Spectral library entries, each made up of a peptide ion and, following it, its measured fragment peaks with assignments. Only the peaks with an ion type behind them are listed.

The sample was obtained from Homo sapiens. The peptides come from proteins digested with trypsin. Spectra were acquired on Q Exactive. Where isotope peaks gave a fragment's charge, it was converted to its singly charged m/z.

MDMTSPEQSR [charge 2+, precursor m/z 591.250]
[101.071, 5] "immonium Q";
[102.055, 9] "immonium E";
[104.053, 76] "immonium M";
[112.087, 6] "immonium R-NH3";
[158.093, 9] "y1-NH3";
[175.119, 53] "y1";
[205.101, 7] "internal MT-CO";
[215.085, 5] "internal MT-H2O";
[219.080, 28] "a2";
[233.096, 9] "internal MT";
[247.075, 78] "b2";
[262.151, 69] "y2";
[355.162, 9] "internal PEQ";
[378.116, 9] "b3";
[390.210, 14] "y3";
[519.253, 6] "y4";
[599.280, 6] "y5-NH3";
[616.304, 100] "y5";
[685.328, 5] "y6-H2O";
[703.337, 76] "y6";
[804.385, 62] "y7";
[935.424, 28] "y8";
[1050.452, 17] "y9"
Confidence in the match: 0.99